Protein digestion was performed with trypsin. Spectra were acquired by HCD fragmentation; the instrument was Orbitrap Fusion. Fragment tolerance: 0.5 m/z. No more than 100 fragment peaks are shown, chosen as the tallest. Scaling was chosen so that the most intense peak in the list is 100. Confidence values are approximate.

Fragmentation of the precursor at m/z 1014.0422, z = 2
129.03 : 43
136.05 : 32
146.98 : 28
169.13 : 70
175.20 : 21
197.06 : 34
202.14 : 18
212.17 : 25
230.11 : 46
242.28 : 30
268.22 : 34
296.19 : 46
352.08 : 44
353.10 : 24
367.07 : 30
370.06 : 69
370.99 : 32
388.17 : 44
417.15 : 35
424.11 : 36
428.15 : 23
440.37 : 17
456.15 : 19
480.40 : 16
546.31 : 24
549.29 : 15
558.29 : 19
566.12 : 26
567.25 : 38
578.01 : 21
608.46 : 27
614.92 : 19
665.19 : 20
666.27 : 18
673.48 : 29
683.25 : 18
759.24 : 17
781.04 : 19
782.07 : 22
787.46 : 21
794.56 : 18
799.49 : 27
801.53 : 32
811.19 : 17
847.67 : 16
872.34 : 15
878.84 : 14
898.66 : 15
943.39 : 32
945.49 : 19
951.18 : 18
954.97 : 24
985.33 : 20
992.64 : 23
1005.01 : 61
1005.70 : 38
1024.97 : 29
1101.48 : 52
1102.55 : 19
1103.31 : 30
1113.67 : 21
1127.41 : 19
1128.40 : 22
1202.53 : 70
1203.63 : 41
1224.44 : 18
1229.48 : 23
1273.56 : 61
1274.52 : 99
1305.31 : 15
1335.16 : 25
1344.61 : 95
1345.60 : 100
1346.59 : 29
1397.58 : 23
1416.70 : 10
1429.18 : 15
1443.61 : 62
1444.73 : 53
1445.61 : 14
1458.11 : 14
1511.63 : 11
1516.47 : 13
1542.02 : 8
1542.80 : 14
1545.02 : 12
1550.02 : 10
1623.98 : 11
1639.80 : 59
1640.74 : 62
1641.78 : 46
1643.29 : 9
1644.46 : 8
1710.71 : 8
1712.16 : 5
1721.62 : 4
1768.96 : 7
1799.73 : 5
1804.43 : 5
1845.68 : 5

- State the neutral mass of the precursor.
  A neutral mass of 2026.070 Da follows from (m/z − 1.00728) × 2.

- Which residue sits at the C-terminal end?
  Lysine, symbol K.

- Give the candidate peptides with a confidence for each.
  1) QTSAPVVAATSAANLVEQAAK: 0.99

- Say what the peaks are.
  146.98 (y1), 417.15 (y4), 546.31 (y5), 872.34 (y8), 943.39 (y9), 1101.48 (y11), 1202.53 (y12), 1273.56 (y13), 1344.61 (y14), 1443.61 (y15), 1542.80 (y16), 1639.80 (y17), 230.11 (b2), 388.17 (b4), 683.25 (b7), 129.03 (y1-H2O), 370.06 (b4-H2O), 566.12 (b6-H2O), 567.25 (b6-NH3), 665.19 (b7-H2O), 1721.62 (b18-NH3), 202.14 (a2), 1005.01 (parent-H2O²⁺), 1102.55 (y11 iso1), 1203.63 (y12 iso1), 1345.60 (y14 iso1), 1444.73 (y15 iso1), 1640.74 (y17 iso1)

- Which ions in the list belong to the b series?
  b2, b4 and b7.

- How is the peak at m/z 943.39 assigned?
  Peak m/z 943.39 -> y9: the last 9 residues (ANLVEQAAK), charge 1+.

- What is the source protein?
  calcium/calmodulin-dependent protein kinase (XELAEV_18037152mg, A0A974CBL3), residues 443 to 463; it is shared, with other genes numbering 12.